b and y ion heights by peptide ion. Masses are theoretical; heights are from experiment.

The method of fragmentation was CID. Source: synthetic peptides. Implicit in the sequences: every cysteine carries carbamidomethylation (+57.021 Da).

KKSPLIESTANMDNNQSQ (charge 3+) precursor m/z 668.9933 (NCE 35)
234.108 / 5 y2
334.229 / 2 b6 2+
344.229 / 1 b3
398.750 / 4 b7 2+
442.266 / 2 b8 2+
476.210 / 2 y4
492.790 / 3 b9 2+
528.308 / 5 b10 2+
554.366 / 4 b5
585.330 / 6 b11 2+
590.253 / 2 y5
650.850 / 10 b12 2+
705.280 / 3 y6
708.364 / 5 b13 2+
765.385 / 5 b14 2+
796.493 / 2 b7
822.406 / 8 b15 2+
836.320 / 3 y7
883.525 / 1 b8
886.436 / 62 b16 2+
929.952 / 100 b17 2+
938.939 / 4 y17 2+
950.363 / 2 y8
1021.400 / 1 y9
1209.480 / 3 y11
1338.523 / 1 y12

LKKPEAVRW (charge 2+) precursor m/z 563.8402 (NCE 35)
205.097 / 43 y1
242.186 / 9 b2
298.692 / 4 b5 2+
330.677 / 4 y5 2+
334.211 / 4 b6 2+
361.198 / 17 y2
370.281 / 4 b3
383.745 / 9 b7 2+
443.251 / 22 y7 2+
460.267 / 70 y3
461.795 / 100 b8 2+
467.334 / 13 b4
507.298 / 70 y8 2+
531.304 / 35 y4
596.377 / 4 b5
660.346 / 9 y5
667.414 / 87 b6
757.399 / 9 y6
766.482 / 4 b7
885.494 / 4 y7
922.583 / 35 b8

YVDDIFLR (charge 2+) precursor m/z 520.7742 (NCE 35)
175.119 / 2 y1
263.139 / 27 b2
288.203 / 4 y2
378.166 / 5 b3
435.271 / 18 y3
493.193 / 7 b4
548.355 / 6 y4
606.277 / 8 b5
663.382 / 7 y5
753.345 / 2 b6
778.409 / 100 y6
866.429 / 3 b7
877.478 / 3 y7

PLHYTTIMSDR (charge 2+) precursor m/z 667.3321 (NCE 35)
348.203 / 15 b3
377.178 / 5 y3
493.734 / 1 y8 2+
508.218 / 13 y4
511.266 / 10 b4
562.264 / 100 y9 2+
612.314 / 7 b5
618.806 / 13 y10 2+
621.302 / 9 y5
713.362 / 4 b6
722.350 / 16 y6
823.398 / 52 y7
826.446 / 5 b7
957.486 / 4 b8
986.461 / 63 y8
1123.520 / 15 y9
1159.545 / 5 b10

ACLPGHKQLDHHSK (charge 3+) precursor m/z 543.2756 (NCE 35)
232.075 / 18 b2
234.145 / 2 y2
254.635 / 9 y4 2+
345.159 / 7 b3
371.204 / 1 y3
446.727 / 1 b8 2+
496.767 / 2 y8 2+
503.269 / 2 b9 2+
508.263 / 10 y4
560.782 / 7 b10 2+
565.297 / 2 y9 2+
593.807 / 3 y10 2+
623.290 / 2 y5
629.311 / 2 b11 2+
636.292 / 1 b6
642.334 / 100 y11 2+
697.841 / 5 b12 2+
698.876 / 67 y12 2+
736.374 / 1 y6
741.357 / 5 b13 2+
778.891 / 2 y13 2+

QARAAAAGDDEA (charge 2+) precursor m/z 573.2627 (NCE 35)
334.124 / 7 y3
356.204 / 3 b3
449.151 / 4 y4
464.218 / 7 b10 2+
498.278 / 15 b5
506.173 / 21 y5
509.233 / 3 y11 2+
528.739 / 100 b11 2+
640.353 / 27 b7
648.247 / 10 y7
697.374 / 3 b8
719.284 / 3 y8
790.321 / 3 y9
812.401 / 11 b9
927.428 / 11 b10

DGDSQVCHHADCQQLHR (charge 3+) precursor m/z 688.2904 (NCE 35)
288.083 / 8 b3
312.178 / 4 y2
375.115 / 8 b4
421.208 / 12 y6 2+
425.262 / 8 y3
503.173 / 4 b5
514.241 / 12 y8 2+
518.699 / 12 b9 2+
553.320 / 8 y4
554.217 / 12 b10 2+
582.770 / 28 y9 2+
602.242 / 8 b6
611.731 / 16 b11 2+
651.299 / 40 y10 2+
681.379 / 8 y5
731.315 / 84 y11 2+
755.775 / 8 b13 2+
780.849 / 100 y12 2+
819.805 / 8 b14 2+
841.410 / 24 y6
844.878 / 20 y13 2+
876.347 / 12 b15 2+
888.394 / 48 y14 2+
899.331 / 12 b8
944.876 / 20 b16 2+
945.908 / 16 y15 2+
956.437 / 16 y7
1027.474 / 12 y8
1036.390 / 4 b9
1222.454 / 8 b11

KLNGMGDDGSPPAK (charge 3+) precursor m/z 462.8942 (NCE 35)
206.631 / 16 y4 2+
242.186 / 8 b2
250.147 / 3 y5 2+
278.658 / 5 y6 2+
315.203 / 5 y3
336.172 / 8 y7 2+
356.229 / 5 b3
358.673 / 16 b7 2+
393.685 / 5 y8 2+
412.255 / 100 y4
413.251 / 41 b4
416.187 / 43 b8 2+
422.196 / 11 y9 2+
444.698 / 35 b9 2+
488.214 / 32 b10 2+
499.287 / 11 y5
516.227 / 5 y11 2+
544.291 / 22 b5
556.309 / 27 y6
573.248 / 3 y12 2+
601.313 / 8 b6
620.785 / 11 b13 2+
629.790 / 3 y13 2+
671.336 / 8 y7
716.340 / 16 b7
831.367 / 5 b8
975.420 / 3 b10

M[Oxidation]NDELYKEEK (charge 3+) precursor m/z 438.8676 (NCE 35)
147.113 / 8 y1
262.086 / 8 b2
267.150 / 15 y4 2+
276.155 / 46 y2
348.682 / 46 y5 2+
405.198 / 62 y3
469.745 / 46 y7 2+
506.155 / 15 b4
520.224 / 54 b8 2+
527.259 / 92 y8 2+
533.293 / 23 y4
584.745 / 100 b9 2+

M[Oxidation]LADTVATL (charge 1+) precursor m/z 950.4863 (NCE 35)
332.164 / 6 b3
403.255 / 4 y4
447.191 / 31 b4
504.303 / 6 y5
548.238 / 24 b5
619.330 / 27 y6
647.307 / 90 b6
690.367 / 12 y7
718.344 / 99 b7
819.392 / 100 b8

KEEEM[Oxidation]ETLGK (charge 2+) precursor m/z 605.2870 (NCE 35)
204.134 / 24 y2
258.145 / 10 b2
317.218 / 14 y3
387.187 / 10 b3
418.266 / 29 y4
516.230 / 10 b4
532.234 / 5 b9 2+
547.309 / 10 y5
694.344 / 24 y6
792.308 / 19 b6
823.387 / 24 y7
893.356 / 10 b7
952.429 / 52 y8
1006.440 / 38 b8
1063.461 / 33 b9
1081.472 / 100 y9